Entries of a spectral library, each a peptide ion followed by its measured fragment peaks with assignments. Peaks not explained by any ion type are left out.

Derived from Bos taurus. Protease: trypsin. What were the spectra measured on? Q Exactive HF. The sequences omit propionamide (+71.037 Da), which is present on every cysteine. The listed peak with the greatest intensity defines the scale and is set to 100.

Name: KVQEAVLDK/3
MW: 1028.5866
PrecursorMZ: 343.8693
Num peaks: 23
72.0812 100 imm(V)
74.0606 5 y1 2+
84.0447 9 imm(E-H2O)
84.0812 41 imm(K-NH3)
86.0968 88 imm(L/I)
101.0715 5 imm(Q)
101.1075 6 a1
102.0553 19 imm(E)
129.1019 44 y1-H2O
130.0860 16 y1-NH3
143.1177 6 internal AV-CO
147.1128 28 y1
171.1129 7 internal AV
185.1645 7 internal VL-CO
188.1176 5 y3 2+
213.1595 9 internal VL
228.1333 4 internal VQ
243.1394 6 b4 2+
262.1393 16 y2
375.2245 19 y3
474.2892 7 y4
485.2691 9 b4
556.3057 10 b5
ID confidence: high